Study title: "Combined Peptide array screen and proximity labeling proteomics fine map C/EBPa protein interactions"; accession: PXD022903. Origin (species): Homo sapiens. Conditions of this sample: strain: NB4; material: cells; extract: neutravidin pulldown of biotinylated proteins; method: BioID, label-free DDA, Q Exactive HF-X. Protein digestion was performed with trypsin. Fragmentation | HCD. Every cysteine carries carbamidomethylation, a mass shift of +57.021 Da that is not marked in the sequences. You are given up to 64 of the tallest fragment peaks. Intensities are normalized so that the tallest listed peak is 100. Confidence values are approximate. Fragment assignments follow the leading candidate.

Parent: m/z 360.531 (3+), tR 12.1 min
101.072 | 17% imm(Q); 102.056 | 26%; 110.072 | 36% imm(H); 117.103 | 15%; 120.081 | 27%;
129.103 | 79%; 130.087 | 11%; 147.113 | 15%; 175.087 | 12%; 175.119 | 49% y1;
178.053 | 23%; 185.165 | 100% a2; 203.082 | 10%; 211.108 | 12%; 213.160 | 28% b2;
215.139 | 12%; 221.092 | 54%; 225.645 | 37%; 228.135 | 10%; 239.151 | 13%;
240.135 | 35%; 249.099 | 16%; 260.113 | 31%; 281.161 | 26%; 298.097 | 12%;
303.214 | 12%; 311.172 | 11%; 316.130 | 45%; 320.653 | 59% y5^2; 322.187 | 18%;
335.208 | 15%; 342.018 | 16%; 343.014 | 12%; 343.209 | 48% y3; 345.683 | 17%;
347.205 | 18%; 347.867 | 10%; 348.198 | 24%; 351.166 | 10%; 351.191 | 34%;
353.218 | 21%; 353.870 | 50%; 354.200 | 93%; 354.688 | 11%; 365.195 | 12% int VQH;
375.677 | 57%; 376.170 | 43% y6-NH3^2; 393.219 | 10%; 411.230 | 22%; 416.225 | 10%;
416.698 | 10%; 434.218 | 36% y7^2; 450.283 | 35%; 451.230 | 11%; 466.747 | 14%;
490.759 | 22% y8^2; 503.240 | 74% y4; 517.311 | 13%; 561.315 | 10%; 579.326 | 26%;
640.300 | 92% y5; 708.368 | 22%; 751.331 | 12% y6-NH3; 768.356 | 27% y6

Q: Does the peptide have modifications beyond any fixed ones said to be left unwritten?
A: No modifications to list.

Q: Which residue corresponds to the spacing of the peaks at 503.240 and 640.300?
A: The two peaks differ by 137.060; this matches histidine (H), residue mass 137.059.

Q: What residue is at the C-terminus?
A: Arginine (R)

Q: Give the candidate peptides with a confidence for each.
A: VLVQHCPAR 99%